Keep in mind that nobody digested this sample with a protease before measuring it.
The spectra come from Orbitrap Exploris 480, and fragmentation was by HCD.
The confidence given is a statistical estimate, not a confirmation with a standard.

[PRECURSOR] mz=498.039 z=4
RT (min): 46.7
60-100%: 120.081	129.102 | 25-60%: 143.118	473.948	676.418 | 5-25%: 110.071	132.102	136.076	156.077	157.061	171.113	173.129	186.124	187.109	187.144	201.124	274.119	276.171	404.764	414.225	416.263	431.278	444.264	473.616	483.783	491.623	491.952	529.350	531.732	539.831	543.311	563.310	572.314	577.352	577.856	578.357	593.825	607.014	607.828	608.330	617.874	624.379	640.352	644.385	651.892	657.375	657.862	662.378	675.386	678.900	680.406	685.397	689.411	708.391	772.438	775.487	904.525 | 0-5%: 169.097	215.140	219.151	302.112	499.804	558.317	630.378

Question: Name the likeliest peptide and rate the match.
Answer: AVFKKTVSSHEVFLQRL 99%

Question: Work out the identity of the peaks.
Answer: 110.07 imm H; 120.08 imm F; 132.10 y_1+; 143.12 a_2+; 171.11 b_2+; 416.26 y_3+; 529.35 y_4+; 543.31 b_10++; 607.01 y_15+++; 607.83 b_11++; 608.33 y_10++; 657.38 b_12++; 657.86 y_11++; 676.42 y_5+; 708.39 y_12++; 772.44 y_13++; 775.49 y_6+; 904.53 y_7+

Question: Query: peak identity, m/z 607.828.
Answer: The ion at m/z 607.828 is b_11++, corresponding to the first 11 residues (AVFKKTVSSHE), charge 2+.

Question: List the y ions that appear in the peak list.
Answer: y1, y3, y4, y5, y6, y7, y10, y11, y12, y13 and y15.

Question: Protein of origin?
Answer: Sorting nexin-5 (SNX5, Q9Y5X3, Homo sapiens), residues 134 to 150.

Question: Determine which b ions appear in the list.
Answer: b2, b10, b11 and b12.